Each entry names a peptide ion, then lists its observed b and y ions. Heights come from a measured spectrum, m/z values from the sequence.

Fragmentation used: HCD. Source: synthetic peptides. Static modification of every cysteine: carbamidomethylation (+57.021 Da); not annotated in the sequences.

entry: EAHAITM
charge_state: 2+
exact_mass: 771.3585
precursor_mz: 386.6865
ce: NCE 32
ions:
  150.058: 1000  # y1
  251.106: 230  # y2
  338.146: 720  # b3
  409.183: 760  # b4
  522.267: 190  # b5
  623.315: 30  # b6

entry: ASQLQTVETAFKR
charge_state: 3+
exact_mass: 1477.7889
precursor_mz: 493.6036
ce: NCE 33
ions:
  159.076: 250  # b2
  175.119: 260  # y1
  225.645: 20  # y3++
  261.163: 30  # y4++
  287.135: 140  # b3
  303.214: 90  # y2
  311.687: 160  # y5++
  376.208: 130  # y6++
  400.219: 60  # b4
  425.743: 150  # y7++
  450.282: 250  # y3
  476.267: 400  # y8++
  521.319: 250  # y4
  528.278: 20  # b5
  540.296: 270  # y9++
  596.838: 450  # y10++
  622.367: 580  # y5
  629.325: 20  # b6
  652.846: 170  # b12++
  660.867: 70  # y11++
  704.383: 110  # y12++
  751.410: 1000  # y6
  850.478: 410  # y7
  951.526: 710  # y8
  1079.584: 180  # y9
  1192.668: 30  # y10

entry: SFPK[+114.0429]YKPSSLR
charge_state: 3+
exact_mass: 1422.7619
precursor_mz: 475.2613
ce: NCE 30
ions:
  175.119: 20  # y1
  235.108: 50  # b2
  280.164: 50  # y5++
  375.235: 10  # y3
  462.267: 30  # y4
  546.812: 80  # y8++
  559.320: 150  # y5
  595.338: 1000  # y9++
  687.415: 30  # y6
  850.478: 110  # y7
  1092.616: 10  # y8

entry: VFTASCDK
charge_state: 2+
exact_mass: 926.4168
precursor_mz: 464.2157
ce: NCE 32
ions:
  147.113: 180  # y1
  247.144: 190  # b2
  262.140: 110  # y2
  422.170: 160  # y3
  509.202: 370  # y4
  580.240: 280  # y5
  681.287: 1000  # y6
  828.356: 240  # y7

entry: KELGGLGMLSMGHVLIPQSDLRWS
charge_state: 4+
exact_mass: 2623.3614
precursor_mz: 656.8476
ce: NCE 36
ions:
  106.050: 90  # y1
  243.140: 60  # b5++
  258.145: 70  # b2
  292.129: 50  # y2
  371.229: 80  # b3
  428.250: 30  # b4
  446.220: 10  # y7++
  448.230: 130  # y3
  485.272: 80  # b5
  493.771: 10  # b10++
  494.746: 650  # y8++
  559.291: 20  # b11++
  561.314: 850  # y4
  598.356: 80  # b6
  655.377: 190  # b7
  656.331: 1000  # b13++
  657.338: 400  # y17+++
  676.341: 250  # y5
  705.865: 690  # b14++
  754.404: 40  # y13++
  762.407: 510  # b15++
  763.373: 840  # y6
  786.418: 170  # b8
  818.949: 150  # b16++
  840.447: 10  # b23+++
  863.441: 10  # y15++
  891.432: 200  # y7
  899.502: 40  # b9
  986.534: 20  # b10
  988.485: 250  # y8
  1101.569: 20  # y9
  1117.574: 20  # b11
  1174.596: 90  # b12
  1214.653: 20  # y10

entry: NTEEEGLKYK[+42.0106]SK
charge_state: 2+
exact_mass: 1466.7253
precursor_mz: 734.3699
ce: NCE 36
ions:
  147.113: 190  # y1
  216.098: 840  # b2
  234.145: 530  # y2
  345.140: 180  # b3
  404.250: 590  # y3
  433.261: 80  # y7++
  474.183: 120  # b4
  497.782: 120  # y8++
  562.303: 170  # y9++
  567.314: 1000  # y4
  603.226: 10  # b5
  626.825: 240  # y10++
  677.348: 260  # y11++
  695.409: 640  # y5
  773.331: 30  # b7
  808.493: 170  # y6
  865.514: 800  # y7
  994.557: 500  # y8
  1064.490: 70  # b9
  1123.599: 480  # y9
  1252.642: 360  # y10
  1353.690: 10  # y11

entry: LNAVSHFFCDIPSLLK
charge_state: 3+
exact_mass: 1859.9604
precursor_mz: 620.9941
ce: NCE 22
ions:
  147.113: 20  # y1
  228.134: 240  # b2
  279.186: 30  # y5++
  299.171: 80  # b3
  385.203: 10  # b7++
  398.240: 20  # b4
  458.737: 20  # b8++
  473.257: 30  # y8++
  538.753: 20  # b9++
  546.792: 20  # y9++
  557.366: 260  # y5
  596.266: 90  # b10++
  652.808: 30  # b11++
  670.450: 40  # y6
  688.855: 30  # y11++
  732.371: 350  # y12++
  781.905: 280  # y13++
  785.477: 70  # y7
  817.424: 1000  # y14++
  874.445: 430  # y15++
  916.468: 10  # b8
  945.507: 50  # y8
  1092.576: 20  # y9
  1191.525: 40  # b10
  1239.644: 20  # y10

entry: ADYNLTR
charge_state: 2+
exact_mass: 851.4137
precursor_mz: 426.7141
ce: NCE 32
ions:
  175.119: 250  # y1
  187.071: 240  # b2
  276.167: 280  # y2
  333.682: 30  # y5++
  350.135: 20  # b3
  389.251: 470  # y3
  391.196: 30  # y6++
  503.294: 910  # y4
  666.357: 1000  # y5
  781.384: 380  # y6

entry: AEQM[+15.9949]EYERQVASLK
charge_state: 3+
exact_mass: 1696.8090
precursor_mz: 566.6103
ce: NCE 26
ions:
  147.113: 40  # y1
  201.087: 260  # b2
  260.197: 20  # y2
  329.146: 50  # b3
  347.229: 20  # y3
  401.251: 50  # y7++
  418.266: 50  # y4
  465.772: 80  # y8++
  476.181: 20  # b4
  517.334: 10  # y5
  547.304: 140  # y9++
  591.248: 20  # b9++
  611.825: 170  # y10++
  685.343: 360  # y11++
  749.372: 1000  # y12++
  813.893: 130  # y13++